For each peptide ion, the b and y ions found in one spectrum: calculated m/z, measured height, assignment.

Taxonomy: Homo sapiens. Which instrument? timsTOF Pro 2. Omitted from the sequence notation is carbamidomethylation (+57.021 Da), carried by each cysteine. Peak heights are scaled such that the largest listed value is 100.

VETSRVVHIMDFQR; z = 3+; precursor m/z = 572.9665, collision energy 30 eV
336.687 83 b6++
450.246 65 y3
454.751 39 b8++
473.732 22 y7++
511.293 46 b9++
565.273 45 y4
573.299 65 b5
634.327 24 b11++
650.851 11 y10++
672.367 27 b6
694.367 11 y11++
696.313 100 y5
744.891 28 y12++
771.436 27 b7
809.397 24 y6
809.412 76 y13++
908.495 31 b8
946.456 10 y7

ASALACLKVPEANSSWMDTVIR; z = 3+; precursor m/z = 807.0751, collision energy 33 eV
288.203 42 y2
343.198 19 b4
387.271 10 y3
408.226 48 b8++
414.235 52 b5
460.737 45 y7++
488.319 9 y4
574.265 11 b6
603.346 58 y5
604.790 23 y10++
606.326 22 b12++
663.348 31 b13++
687.349 48 b7
706.864 22 b14++
734.387 53 y6
750.380 9 b15++
753.356 69 y13++
802.891 9 y14++
815.444 9 b8
843.419 40 b16++
866.938 22 y15++
914.513 100 b9
920.466 87 y7
923.480 23 y16++
1003.495 42 y17++
1007.498 46 y8
1039.014 10 y18++
1066.511 48 b20++
1094.530 38 y9
1095.556 28 y19++
1123.053 20 b21++
1131.074 9 y20++
1140.608 10 b11
1208.573 38 y10
1211.645 40 b12
1279.610 9 y11
1499.752 20 b15
1505.705 36 y13

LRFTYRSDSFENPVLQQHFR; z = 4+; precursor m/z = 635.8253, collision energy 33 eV
270.192 6 b2
322.187 22 y2
459.246 14 y3
464.262 27 y7++
512.788 41 y8++
520.270 43 b8++
563.786 7 b9++
587.305 6 y4
637.320 34 b10++
701.841 49 b11++
715.363 66 y5
751.381 16 y12++
758.863 100 b12++
807.389 44 b13++
828.448 57 y6
856.923 23 b14++
913.465 6 b15++
927.516 6 y7
977.495 6 b16++

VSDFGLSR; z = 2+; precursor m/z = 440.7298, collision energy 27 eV
175.119 43 y1
262.151 55 y2
375.235 35 y3
432.257 42 y4
506.225 20 b5
579.325 100 y5
619.309 20 b6
694.352 37 y6
781.384 85 y7

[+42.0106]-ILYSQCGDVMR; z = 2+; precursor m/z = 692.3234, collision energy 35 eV
306.159 59 y2
405.228 31 y3
520.255 19 y4
577.276 19 y5
737.307 32 y6
865.365 34 y7
952.398 100 y8
1115.461 51 y9
1228.545 32 y10

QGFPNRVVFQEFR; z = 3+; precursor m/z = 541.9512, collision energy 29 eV
290.148 21 y4++
322.187 29 y2
333.156 19 b3
451.230 24 y3
540.801 36 y8++
544.251 22 b5
579.289 51 y4
597.823 27 y9++
646.349 100 y10++
719.883 42 y11++
725.367 17 b12++
726.357 71 y5
748.394 23 y12++
825.425 5 y6
924.494 9 y7

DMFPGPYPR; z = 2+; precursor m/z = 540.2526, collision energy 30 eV
247.075 49 b2
272.172 18 y2
394.143 34 b3
435.235 9 y3
532.288 42 y4
589.309 55 y5
686.362 100 y6
833.430 32 y7

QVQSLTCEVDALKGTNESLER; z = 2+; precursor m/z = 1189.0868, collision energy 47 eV
356.193 31 b3
417.246 10 y3
504.278 88 y4
556.309 19 b5
633.320 43 y5
657.357 43 b6
747.363 31 y6
905.432 100 y8
946.430 9 b8
1033.527 53 y9
1045.498 10 b9
1146.611 35 y10
1160.525 30 b10
1217.648 50 y11
1332.675 9 y12
1344.646 34 b12
1431.744 10 y13
1472.741 21 b13
1529.763 21 b14
1560.786 23 y14

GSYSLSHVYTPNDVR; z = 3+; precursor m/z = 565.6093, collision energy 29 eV
274.187 100 y2
300.659 96 y5++
389.214 24 y3
395.156 48 b4
503.257 12 y4
550.778 60 y9++
594.294 54 y10++
600.310 76 y5
650.836 29 y11++
694.352 12 y12++
701.358 81 y6
775.884 36 y13++
831.400 27 b8
864.421 36 y7
963.489 53 y8
994.463 12 b9
1095.510 28 b10
1100.548 76 y9